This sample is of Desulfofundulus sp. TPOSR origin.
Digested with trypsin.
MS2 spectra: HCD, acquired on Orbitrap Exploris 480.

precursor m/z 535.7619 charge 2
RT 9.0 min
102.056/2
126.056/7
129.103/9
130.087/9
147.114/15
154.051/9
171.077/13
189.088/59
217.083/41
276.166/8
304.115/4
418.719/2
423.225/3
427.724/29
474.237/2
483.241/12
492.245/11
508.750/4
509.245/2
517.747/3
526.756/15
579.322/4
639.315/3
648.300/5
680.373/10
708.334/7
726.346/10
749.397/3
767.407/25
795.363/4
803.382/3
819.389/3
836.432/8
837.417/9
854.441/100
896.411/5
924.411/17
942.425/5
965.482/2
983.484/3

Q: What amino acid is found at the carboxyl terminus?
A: The residue is lysine (K).

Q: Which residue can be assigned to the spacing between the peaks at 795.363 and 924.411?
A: The gap equals 129.048 and corresponds to glutamate (E), which has a residue mass of 129.043.

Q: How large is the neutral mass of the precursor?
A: 1069.509 Da, where the mass equals 2 times (m/z − 1.00728).

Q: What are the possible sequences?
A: SESSTRFEK (0.99)

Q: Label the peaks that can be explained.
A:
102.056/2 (imm(E))
126.056/7 (none)
129.103/9 (y1-H2O)
130.087/9 (y1-NH3)
147.114/15 (y1)
154.051/9 (none)
171.077/13 (none)
189.088/59 (a2)
217.083/41 (b2)
276.166/8 (none)
304.115/4 (b3)
418.719/2 (y7-H2O++)
423.225/3 (y3)
427.724/29 (y7++)
474.237/2 (none)
483.241/12 (y8-H2O++)
492.245/11 (y8++)
508.750/4 (none)
509.245/2 (none)
517.747/3 (none)
526.756/15 (precursor-H2O++)
579.322/4 (y4)
639.315/3 (none)
648.300/5 (b6)
680.373/10 (y5)
708.334/7 (none)
726.346/10 (none)
749.397/3 (y6-H2O)
767.407/25 (y6)
795.363/4 (b7)
803.382/3 (none)
819.389/3 (none)
836.432/8 (y7-H2O)
837.417/9 (y7-NH3)
854.441/100 (y7)
896.411/5 (a8)
924.411/17 (b8)
942.425/5 (none)
965.482/2 (none)
983.484/3 (y8)